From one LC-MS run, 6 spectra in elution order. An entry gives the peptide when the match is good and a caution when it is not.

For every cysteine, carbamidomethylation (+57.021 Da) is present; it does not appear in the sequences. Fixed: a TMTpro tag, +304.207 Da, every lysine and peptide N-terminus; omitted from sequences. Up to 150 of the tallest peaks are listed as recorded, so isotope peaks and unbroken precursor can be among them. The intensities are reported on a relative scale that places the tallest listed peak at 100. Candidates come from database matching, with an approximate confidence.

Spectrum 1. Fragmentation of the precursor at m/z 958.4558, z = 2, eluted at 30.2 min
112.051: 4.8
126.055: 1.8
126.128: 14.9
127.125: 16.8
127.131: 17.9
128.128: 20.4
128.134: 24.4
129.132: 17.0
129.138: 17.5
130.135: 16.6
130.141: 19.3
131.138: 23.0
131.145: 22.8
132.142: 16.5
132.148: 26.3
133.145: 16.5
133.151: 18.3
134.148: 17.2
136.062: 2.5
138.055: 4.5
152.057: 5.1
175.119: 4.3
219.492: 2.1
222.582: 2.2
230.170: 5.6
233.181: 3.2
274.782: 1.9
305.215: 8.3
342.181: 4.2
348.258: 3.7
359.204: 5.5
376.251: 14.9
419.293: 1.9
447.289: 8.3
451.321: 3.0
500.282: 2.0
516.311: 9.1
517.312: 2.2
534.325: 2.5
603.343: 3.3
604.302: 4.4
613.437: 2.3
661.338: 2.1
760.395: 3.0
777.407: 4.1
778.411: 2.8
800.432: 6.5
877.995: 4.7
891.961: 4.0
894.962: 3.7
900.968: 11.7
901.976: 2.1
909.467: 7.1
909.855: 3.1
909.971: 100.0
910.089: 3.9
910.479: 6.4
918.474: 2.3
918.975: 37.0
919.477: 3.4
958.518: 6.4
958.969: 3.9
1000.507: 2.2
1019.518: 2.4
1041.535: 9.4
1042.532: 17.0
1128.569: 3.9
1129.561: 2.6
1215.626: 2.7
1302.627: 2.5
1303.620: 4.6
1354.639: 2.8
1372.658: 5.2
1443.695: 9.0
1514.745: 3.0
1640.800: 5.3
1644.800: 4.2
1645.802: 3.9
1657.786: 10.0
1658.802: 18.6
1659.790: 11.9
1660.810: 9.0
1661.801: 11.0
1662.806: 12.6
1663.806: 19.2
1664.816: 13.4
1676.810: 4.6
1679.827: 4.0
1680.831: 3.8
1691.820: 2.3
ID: AAS(ph)SSSPGSPVASSPSR, 70% / AASS(ph)SSPGSPVASSPSR, 15% / AASSS(ph)SPGSPVASSPSR, 10%
Same sequence; the site is what is uncertain.
Explained peaks, assuming the first: [(175.119, "y1"), (359.204, "y3"), (604.302, "y6"), (800.432, "y8"), (1041.535, "y11"), (1128.569, "y12"), (1302.627, "y14"), (376.251, "b1"), (447.289, "b2"), (342.181, "y3-NH3"), (516.311, "b3-H3PO4"), (603.343, "b4-H3PO4"), (777.407, "b6-H3PO4"), (348.258, "a1"), (419.293, "a2"), (909.467, "prec-H3PO4++"), (305.215, "tag ion"), (126.128, "tag reporter"), (127.125, "tag reporter"), (127.131, "tag reporter"), (128.128, "tag reporter"), (128.134, "tag reporter"), (129.132, "tag reporter"), (129.138, "tag reporter"), (130.135, "tag reporter"), (130.141, "tag reporter"), (131.138, "tag reporter"), (131.145, "tag reporter"), (132.142, "tag reporter"), (132.148, "tag reporter"), (133.145, "tag reporter"), (133.151, "tag reporter"), (134.148, "tag reporter"), (517.312, "b3-H3PO4 isotope"), (778.411, "b6-H3PO4 isotope")]

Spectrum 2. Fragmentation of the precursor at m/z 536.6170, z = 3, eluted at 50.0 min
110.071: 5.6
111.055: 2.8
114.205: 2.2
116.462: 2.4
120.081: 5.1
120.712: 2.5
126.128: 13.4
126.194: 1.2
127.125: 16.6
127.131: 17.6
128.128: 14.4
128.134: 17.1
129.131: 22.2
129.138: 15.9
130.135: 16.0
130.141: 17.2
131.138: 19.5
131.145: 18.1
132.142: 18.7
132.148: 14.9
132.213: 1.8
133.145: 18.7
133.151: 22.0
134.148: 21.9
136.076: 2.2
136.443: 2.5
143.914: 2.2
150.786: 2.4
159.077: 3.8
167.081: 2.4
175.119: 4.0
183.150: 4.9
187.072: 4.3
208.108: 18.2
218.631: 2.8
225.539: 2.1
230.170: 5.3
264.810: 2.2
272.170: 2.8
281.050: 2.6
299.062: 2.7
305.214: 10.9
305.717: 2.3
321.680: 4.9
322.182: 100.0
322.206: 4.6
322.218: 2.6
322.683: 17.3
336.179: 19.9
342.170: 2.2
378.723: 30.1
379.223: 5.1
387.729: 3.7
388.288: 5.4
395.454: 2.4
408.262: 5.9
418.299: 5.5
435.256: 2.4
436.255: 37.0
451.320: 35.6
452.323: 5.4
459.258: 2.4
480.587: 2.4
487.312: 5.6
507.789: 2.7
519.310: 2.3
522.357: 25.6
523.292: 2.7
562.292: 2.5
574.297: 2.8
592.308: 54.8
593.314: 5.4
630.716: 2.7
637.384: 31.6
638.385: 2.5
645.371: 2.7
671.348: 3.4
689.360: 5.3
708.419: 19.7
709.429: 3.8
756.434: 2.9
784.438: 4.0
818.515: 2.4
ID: MSS(ph)PLADAK, 98%
Modifications: phosphorylation on S3 | Precursor error: +0.3 ppm | Cleavages seen: 6 of 8 | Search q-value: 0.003
Explained peaks: [(451.320, "y1"), (522.357, "y2"), (637.384, "y3"), (708.419, "y4"), (436.255, "b1"), (523.292, "b2"), (592.308, "b3-H3PO4"), (689.360, "b4-H3PO4"), (408.262, "a1"), (159.077, "int(AD-CO)"), (187.072, "int(AD)"), (305.214, "tag ion"), (126.128, "tag reporter"), (127.125, "tag reporter"), (127.131, "tag reporter"), (128.128, "tag reporter"), (128.134, "tag reporter"), (129.131, "tag reporter"), (129.138, "tag reporter"), (130.135, "tag reporter"), (130.141, "tag reporter"), (131.138, "tag reporter"), (131.145, "tag reporter"), (132.142, "tag reporter"), (132.148, "tag reporter"), (133.145, "tag reporter"), (133.151, "tag reporter"), (134.148, "tag reporter"), (452.323, "y1 isotope"), (593.314, "b3-H3PO4 isotope"), (638.385, "y3 isotope"), (709.429, "y4 isotope")]

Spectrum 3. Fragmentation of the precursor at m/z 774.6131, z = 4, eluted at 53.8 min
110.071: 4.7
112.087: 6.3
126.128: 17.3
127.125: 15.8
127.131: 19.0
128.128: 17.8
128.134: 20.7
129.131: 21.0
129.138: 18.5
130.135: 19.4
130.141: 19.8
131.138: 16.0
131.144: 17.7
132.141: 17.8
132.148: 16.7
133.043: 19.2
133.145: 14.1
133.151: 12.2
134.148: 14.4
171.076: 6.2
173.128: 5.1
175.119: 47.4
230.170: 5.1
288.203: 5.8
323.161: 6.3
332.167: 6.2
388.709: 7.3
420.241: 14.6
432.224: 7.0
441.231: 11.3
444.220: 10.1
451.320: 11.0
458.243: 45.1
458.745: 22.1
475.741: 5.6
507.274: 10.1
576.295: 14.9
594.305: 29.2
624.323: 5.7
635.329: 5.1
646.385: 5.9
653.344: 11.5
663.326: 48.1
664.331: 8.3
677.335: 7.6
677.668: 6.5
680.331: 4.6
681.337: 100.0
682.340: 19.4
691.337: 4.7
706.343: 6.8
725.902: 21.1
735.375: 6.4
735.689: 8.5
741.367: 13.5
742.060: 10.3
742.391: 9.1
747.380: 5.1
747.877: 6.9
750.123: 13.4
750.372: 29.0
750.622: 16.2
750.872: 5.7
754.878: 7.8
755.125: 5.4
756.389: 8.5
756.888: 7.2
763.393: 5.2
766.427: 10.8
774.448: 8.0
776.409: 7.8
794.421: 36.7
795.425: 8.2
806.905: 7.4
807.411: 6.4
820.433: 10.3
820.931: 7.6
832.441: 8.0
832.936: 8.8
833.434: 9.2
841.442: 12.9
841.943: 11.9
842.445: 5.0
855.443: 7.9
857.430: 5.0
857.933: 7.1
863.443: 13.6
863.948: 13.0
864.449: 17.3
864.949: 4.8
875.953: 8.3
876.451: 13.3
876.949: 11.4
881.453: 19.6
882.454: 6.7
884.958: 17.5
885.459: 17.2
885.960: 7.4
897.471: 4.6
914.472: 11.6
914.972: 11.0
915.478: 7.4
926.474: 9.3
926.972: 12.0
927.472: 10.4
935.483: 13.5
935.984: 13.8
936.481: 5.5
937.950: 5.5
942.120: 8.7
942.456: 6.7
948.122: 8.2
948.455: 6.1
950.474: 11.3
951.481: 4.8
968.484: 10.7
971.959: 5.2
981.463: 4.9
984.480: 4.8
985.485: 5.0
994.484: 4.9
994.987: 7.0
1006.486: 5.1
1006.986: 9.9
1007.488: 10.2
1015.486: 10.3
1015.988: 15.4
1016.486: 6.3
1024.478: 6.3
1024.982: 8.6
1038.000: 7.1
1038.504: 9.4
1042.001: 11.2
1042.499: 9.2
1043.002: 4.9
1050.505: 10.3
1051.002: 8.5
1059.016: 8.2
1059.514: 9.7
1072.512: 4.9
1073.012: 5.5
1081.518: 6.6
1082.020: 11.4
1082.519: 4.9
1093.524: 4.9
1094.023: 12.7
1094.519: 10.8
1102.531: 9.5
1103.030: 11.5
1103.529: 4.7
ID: DSSSLSSCTSGILEERS(ph)PAFRGPDR, 99%
Modifications: phosphorylation on S17 | Precursor error: -3.8 ppm | Cleavages seen: 10 of 24
Explained peaks: [(175.119, "y1"), (444.220, "y4"), (458.243, "y8++"), (420.241, "b1"), (507.274, "b2"), (594.305, "b3"), (681.337, "b4"), (794.421, "b5"), (881.453, "b6"), (968.484, "b7"), (897.471, "y8-H2O"), (635.329, "y11-H3PO4++"), (756.389, "y13-H3PO4++"), (841.442, "y15-H3PO4++"), (884.958, "y16-H3PO4++"), (935.483, "y17-H3PO4++"), (1059.016, "y19-H3PO4++"), (1102.531, "y20-H3PO4++"), (576.295, "b3-H2O"), (663.326, "b4-H2O"), (776.409, "b5-H2O"), (863.443, "b6-H2O"), (950.474, "b7-H2O"), (1042.001, "b17-H3PO4++"), (653.344, "a4"), (766.427, "a5"), (750.123, "prec-H3PO4++++"), (112.087, "immonium R-NH3"), (133.043, "immonium C(cam)"), (126.128, "tag reporter"), (127.125, "tag reporter"), (127.131, "tag reporter"), (128.128, "tag reporter"), (128.134, "tag reporter"), (129.131, "tag reporter"), (129.138, "tag reporter"), (130.135, "tag reporter"), (130.141, "tag reporter"), (131.138, "tag reporter"), (131.144, "tag reporter"), (132.141, "tag reporter"), (132.148, "tag reporter"), (133.145, "tag reporter"), (133.151, "tag reporter"), (134.148, "tag reporter"), (458.745, "y8++ isotope"), (664.331, "b4-H2O isotope"), (682.340, "b4 isotope"), (750.372, "prec-H3PO4++++ isotope"), (750.622, "prec-H3PO4++++ 2nd isotope"), (750.872, "prec-H3PO4++++ 3rd isotope"), (756.888, "y13-H3PO4++ isotope"), (795.425, "b5 isotope"), (841.943, "y15-H3PO4++ isotope"), (842.445, "y15-H3PO4++ 2nd isotope"), (882.454, "b6 isotope"), (885.459, "y16-H3PO4++ isotope"), (885.960, "y16-H3PO4++ 2nd isotope"), (935.984, "y17-H3PO4++ isotope"), (936.481, "y17-H3PO4++ 2nd isotope"), (951.481, "b7-H2O isotope"), (1042.499, "b17-H3PO4++ isotope"), (1043.002, "b17-H3PO4++ 2nd isotope"), (1059.514, "y19-H3PO4++ isotope"), (1103.030, "y20-H3PO4++ isotope"), (1103.529, "y20-H3PO4++ 2nd isotope")]

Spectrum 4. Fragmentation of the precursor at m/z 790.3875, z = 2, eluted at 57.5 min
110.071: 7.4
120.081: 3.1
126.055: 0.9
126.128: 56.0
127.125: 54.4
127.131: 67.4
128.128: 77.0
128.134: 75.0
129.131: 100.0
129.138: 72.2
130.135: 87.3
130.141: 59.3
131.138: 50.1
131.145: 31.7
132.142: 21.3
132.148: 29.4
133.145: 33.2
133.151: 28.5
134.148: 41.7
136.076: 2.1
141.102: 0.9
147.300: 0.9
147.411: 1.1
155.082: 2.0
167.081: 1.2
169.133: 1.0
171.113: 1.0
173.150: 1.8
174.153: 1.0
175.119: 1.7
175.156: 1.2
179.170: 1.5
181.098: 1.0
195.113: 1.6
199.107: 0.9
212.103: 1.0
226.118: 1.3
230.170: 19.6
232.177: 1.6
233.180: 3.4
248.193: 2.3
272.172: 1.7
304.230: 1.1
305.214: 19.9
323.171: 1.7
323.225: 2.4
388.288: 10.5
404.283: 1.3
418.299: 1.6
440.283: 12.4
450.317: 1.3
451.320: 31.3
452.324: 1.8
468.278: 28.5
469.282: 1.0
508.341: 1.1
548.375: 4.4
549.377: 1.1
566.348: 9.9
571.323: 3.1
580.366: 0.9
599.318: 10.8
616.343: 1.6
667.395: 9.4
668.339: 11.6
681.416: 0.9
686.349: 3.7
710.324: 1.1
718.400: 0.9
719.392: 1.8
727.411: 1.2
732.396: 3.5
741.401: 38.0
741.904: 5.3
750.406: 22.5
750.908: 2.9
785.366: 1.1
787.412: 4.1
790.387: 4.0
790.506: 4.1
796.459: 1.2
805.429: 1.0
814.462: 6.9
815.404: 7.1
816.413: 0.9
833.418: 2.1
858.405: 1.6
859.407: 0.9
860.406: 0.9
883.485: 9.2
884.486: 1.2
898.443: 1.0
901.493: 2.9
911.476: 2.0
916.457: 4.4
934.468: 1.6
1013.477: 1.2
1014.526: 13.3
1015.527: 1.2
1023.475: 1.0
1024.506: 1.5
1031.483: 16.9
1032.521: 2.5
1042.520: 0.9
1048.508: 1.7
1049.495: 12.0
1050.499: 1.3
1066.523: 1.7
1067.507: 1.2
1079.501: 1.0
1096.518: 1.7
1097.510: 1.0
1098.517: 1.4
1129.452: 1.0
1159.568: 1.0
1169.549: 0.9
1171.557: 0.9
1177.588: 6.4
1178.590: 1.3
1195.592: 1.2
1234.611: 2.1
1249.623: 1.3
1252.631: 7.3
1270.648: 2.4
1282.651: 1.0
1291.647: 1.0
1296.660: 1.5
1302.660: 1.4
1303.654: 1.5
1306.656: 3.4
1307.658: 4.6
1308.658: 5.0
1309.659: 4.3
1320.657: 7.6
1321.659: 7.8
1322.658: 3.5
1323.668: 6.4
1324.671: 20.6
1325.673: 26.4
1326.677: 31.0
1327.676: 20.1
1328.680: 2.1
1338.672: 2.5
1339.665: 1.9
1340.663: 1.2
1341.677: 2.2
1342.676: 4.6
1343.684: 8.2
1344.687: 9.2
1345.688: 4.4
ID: YMS(ph)FTDK, 98%
Modifications: phosphorylation on S3 | Precursor error: -2.9 ppm | Cleavages seen: 6 of 6
Explained peaks: [(451.320, "y1"), (566.348, "y2"), (667.395, "y3"), (814.462, "y4"), (468.278, "b1"), (599.318, "b2"), (1129.452, "b6"), (796.459, "y4-H2O"), (883.485, "y5-H3PO4"), (1014.526, "y6-H3PO4"), (668.339, "b3-H3PO4"), (815.404, "b4-H3PO4"), (916.457, "b5-H3PO4"), (1031.483, "b6-H3PO4"), (440.283, "a1"), (571.323, "a2"), (741.401, "prec-H3PO4++"), (790.387, "prec++"), (120.081, "immonium F"), (136.076, "immonium Y"), (305.214, "tag ion"), (126.128, "tag reporter"), (127.125, "tag reporter"), (127.131, "tag reporter"), (128.128, "tag reporter"), (128.134, "tag reporter"), (129.131, "tag reporter"), (129.138, "tag reporter"), (130.135, "tag reporter"), (130.141, "tag reporter"), (131.138, "tag reporter"), (131.145, "tag reporter"), (132.142, "tag reporter"), (132.148, "tag reporter"), (133.145, "tag reporter"), (133.151, "tag reporter"), (134.148, "tag reporter"), (452.324, "y1 isotope"), (469.282, "b1 isotope"), (741.904, "prec-H3PO4++ isotope"), (816.413, "b4-H3PO4 isotope"), (884.486, "y5-H3PO4 isotope"), (1015.527, "y6-H3PO4 isotope")]

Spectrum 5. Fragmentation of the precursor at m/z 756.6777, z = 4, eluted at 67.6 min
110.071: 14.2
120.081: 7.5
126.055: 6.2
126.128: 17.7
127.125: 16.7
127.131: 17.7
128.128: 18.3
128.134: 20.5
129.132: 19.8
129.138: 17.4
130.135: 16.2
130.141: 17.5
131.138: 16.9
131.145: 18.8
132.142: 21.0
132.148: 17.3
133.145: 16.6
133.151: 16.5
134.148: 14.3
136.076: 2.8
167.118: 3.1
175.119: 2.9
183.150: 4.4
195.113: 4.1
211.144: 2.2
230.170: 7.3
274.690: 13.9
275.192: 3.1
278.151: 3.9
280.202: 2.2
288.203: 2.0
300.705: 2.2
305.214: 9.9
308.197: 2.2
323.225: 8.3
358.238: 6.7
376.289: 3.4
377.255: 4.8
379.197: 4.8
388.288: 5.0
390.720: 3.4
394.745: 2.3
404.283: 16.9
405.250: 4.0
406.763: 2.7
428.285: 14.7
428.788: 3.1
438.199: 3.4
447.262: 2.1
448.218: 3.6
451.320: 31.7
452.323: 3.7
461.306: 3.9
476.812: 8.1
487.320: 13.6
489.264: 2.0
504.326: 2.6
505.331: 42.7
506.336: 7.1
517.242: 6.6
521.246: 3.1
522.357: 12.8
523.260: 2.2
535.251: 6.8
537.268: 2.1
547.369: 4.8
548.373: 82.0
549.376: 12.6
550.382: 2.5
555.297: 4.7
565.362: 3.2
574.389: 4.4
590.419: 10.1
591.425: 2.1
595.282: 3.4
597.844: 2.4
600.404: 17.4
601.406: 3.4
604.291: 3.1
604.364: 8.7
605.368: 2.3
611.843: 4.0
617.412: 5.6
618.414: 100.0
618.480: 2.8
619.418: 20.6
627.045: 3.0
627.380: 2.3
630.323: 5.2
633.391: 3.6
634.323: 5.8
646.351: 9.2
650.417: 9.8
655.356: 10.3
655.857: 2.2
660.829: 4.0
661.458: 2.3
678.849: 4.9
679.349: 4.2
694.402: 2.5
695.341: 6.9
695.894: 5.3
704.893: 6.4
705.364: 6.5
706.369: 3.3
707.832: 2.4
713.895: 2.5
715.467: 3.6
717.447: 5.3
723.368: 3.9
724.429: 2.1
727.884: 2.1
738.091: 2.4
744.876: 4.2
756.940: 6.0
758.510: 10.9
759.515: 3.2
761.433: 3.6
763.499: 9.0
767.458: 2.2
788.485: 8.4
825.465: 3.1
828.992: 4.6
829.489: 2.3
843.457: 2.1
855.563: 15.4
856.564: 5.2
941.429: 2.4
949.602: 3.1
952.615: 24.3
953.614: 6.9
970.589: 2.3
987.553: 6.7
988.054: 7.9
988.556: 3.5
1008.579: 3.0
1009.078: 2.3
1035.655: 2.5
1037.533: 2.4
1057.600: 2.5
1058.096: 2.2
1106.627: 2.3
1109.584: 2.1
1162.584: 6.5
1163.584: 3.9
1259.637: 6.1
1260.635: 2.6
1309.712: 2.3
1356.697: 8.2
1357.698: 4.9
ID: VTIPPPSSSVAISNHVT(ph)PPPIPK, 65% / VTIPPPSSSVAIS(ph)NHVTPPPIPK, 25% / anything else, 10%
Same sequence; the site is what is uncertain.
Explained peaks, assuming the first: [(451.320, "y1"), (548.373, "y2"), (274.690, "y2++"), (661.458, "y3"), (758.510, "y4"), (855.563, "y5"), (428.285, "y5++"), (952.615, "y6"), (476.812, "y6++"), (655.857, "y22++++"), (404.283, "b1"), (505.331, "b2"), (618.414, "b3"), (715.467, "b4"), (1035.655, "y7-H3PO4"), (828.992, "y13-H3PO4++"), (1057.600, "y18-H3PO4++"), (487.320, "b2-H2O"), (600.404, "b3-H2O"), (987.553, "b17-H3PO4++"), (376.289, "a1"), (590.419, "a3"), (167.118, "int(PP-CO)"), (183.150, "int(IP-CO)"), (195.113, "int(PP)"), (211.144, "int(IP)"), (308.197, "int(IPP)"), (379.197, "int(PPPS)"), (405.250, "int(IPPP)"), (110.071, "immonium H"), (305.214, "tag ion"), (126.128, "tag reporter"), (127.125, "tag reporter"), (127.131, "tag reporter"), (128.128, "tag reporter"), (128.134, "tag reporter"), (129.132, "tag reporter"), (129.138, "tag reporter"), (130.135, "tag reporter"), (130.141, "tag reporter"), (131.138, "tag reporter"), (131.145, "tag reporter"), (132.142, "tag reporter"), (132.148, "tag reporter"), (133.145, "tag reporter"), (133.151, "tag reporter"), (134.148, "tag reporter"), (275.192, "y2++ isotope"), (428.788, "y5++ isotope"), (452.323, "y1 isotope"), (506.336, "b2 isotope"), (549.376, "y2 isotope"), (550.382, "y2 2nd isotope"), (591.425, "a3 isotope"), (601.406, "b3-H2O isotope"), (619.418, "b3 isotope"), (759.515, "y4 isotope"), (829.489, "y13-H3PO4++ isotope"), (856.564, "y5 isotope"), (953.614, "y6 isotope"), (988.054, "b17-H3PO4++ isotope"), (988.556, "b17-H3PO4++ 2nd isotope"), (1058.096, "y18-H3PO4++ isotope")]

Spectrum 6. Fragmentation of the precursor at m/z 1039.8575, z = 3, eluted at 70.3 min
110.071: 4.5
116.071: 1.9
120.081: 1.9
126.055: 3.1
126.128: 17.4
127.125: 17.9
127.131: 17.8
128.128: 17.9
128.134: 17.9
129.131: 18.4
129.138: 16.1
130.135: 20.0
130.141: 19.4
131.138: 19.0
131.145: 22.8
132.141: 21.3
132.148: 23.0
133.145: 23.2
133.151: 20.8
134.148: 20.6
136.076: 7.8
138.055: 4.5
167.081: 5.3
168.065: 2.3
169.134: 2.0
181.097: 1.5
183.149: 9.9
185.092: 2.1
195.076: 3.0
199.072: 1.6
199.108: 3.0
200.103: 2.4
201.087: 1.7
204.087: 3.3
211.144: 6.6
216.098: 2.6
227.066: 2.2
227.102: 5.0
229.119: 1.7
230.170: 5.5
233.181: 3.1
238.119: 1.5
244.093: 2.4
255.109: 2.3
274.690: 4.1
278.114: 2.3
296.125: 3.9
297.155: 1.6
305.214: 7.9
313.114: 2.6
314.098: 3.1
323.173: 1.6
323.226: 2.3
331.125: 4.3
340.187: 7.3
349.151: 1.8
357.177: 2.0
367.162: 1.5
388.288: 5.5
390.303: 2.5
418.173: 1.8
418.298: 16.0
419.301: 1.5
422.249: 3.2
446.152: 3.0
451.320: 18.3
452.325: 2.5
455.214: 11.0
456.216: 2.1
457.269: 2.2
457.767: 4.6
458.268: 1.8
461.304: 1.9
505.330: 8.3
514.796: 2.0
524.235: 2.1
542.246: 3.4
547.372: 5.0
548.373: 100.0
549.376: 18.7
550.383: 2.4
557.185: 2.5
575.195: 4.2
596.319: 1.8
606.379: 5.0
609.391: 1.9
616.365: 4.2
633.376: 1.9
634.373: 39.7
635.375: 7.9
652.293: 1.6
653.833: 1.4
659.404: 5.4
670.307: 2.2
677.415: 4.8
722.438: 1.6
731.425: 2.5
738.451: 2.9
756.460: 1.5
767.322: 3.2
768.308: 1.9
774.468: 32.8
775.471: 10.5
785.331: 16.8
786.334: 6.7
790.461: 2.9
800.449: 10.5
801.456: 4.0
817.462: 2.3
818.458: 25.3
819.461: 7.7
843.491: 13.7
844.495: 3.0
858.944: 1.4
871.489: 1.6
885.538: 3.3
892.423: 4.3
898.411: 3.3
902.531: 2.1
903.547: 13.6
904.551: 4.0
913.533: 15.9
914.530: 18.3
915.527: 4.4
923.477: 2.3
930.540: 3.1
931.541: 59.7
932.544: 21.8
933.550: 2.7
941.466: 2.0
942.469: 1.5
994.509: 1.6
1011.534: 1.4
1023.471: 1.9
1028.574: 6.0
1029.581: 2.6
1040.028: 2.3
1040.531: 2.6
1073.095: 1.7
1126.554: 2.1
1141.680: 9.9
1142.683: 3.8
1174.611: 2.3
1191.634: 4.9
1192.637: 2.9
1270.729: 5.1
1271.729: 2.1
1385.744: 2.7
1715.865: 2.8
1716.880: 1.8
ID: LSEPSLPIEDSQDLYNAS(ph)PEPK, 99%
Modifications: phosphorylation on S18 | Precursor error: +1.8 ppm | Cleavages seen: 16 of 21 | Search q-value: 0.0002
Explained peaks: [(451.320, "y1"), (548.373, "y2"), (274.690, "y2++"), (677.415, "y3"), (774.468, "y4"), (941.466, "y5"), (1126.554, "y7"), (418.298, "b1"), (505.330, "b2"), (634.373, "b3"), (731.425, "b4"), (818.458, "b5"), (931.541, "b6"), (1141.680, "b8"), (1270.729, "b9"), (1385.744, "b10"), (1715.865, "b13"), (659.404, "y3-H2O"), (756.460, "y4-H2O"), (843.491, "y5-H3PO4"), (422.249, "y5-H3PO4++"), (914.530, "y6-H3PO4"), (457.767, "y6-H3PO4++"), (1191.634, "y8-H3PO4"), (596.319, "y8-H3PO4++"), (616.365, "b3-H2O"), (800.449, "b5-H2O"), (913.533, "b6-H2O"), (390.303, "a1"), (606.379, "a3"), (790.461, "a5"), (903.547, "a6"), (167.081, "int(PS-H2O)"), (183.149, "int(LP-CO)"), (185.092, "int(PS)"), (199.108, "int(EP-CO)"), (211.144, "int(LP)"), (216.098, "int(SQ)"), (227.102, "int(EP)"), (229.119, "int(DL)"), (244.093, "int(QD)"), (278.114, "int(YN)"), (313.114, "int(DSQ-H2O)"), (331.125, "int(DSQ)"), (340.187, "int(PIE)"), (349.151, "int(YNA)"), (357.177, "int(QDL)"), (446.152, "int(DSQD)"), (455.214, "int(PIED)"), (542.246, "int(PIEDS)"), (670.307, "int(PIEDSQ)"), (136.076, "immonium Y"), (305.214, "tag ion"), (126.128, "tag reporter"), (127.125, "tag reporter"), (127.131, "tag reporter"), (128.128, "tag reporter"), (128.134, "tag reporter"), (129.131, "tag reporter"), (129.138, "tag reporter"), (130.135, "tag reporter"), (130.141, "tag reporter"), (131.138, "tag reporter"), (131.145, "tag reporter"), (132.141, "tag reporter"), (132.148, "tag reporter"), (133.145, "tag reporter"), (133.151, "tag reporter"), (134.148, "tag reporter"), (419.301, "b1 isotope"), (452.325, "y1 isotope"), (456.216, "int(PIED) isotope"), (458.268, "y6-H3PO4++ isotope"), (549.376, "y2 isotope"), (550.383, "y2 2nd isotope"), (635.375, "b3 isotope"), (775.471, "y4 isotope"), (801.456, "b5-H2O isotope"), (819.461, "b5 isotope"), (844.495, "y5-H3PO4 isotope"), (904.551, "a6 isotope"), (915.527, "y6-H3PO4 isotope"), (932.544, "b6 isotope"), (933.550, "b6 2nd isotope"), (942.469, "y5 isotope"), (1142.683, "b8 isotope"), (1192.637, "y8-H3PO4 isotope"), (1271.729, "b9 isotope"), (1716.880, "b13 isotope")]

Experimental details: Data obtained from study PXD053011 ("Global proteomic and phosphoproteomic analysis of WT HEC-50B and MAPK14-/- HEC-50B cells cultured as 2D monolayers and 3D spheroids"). The sample is from Homo sapiens. Experimental condition: strain: HEC-50B; material: cells; time: 12 days culture; extract: phosphopeptides (Fe-NTA enrichment); mixed conditions: wild type and MAPK14 knockout, 2D monolayer and 3D spheroid; fraction: 1. The proteins had been digested by trypsin. Acquisition: HCD on Orbitrap Exploris 480.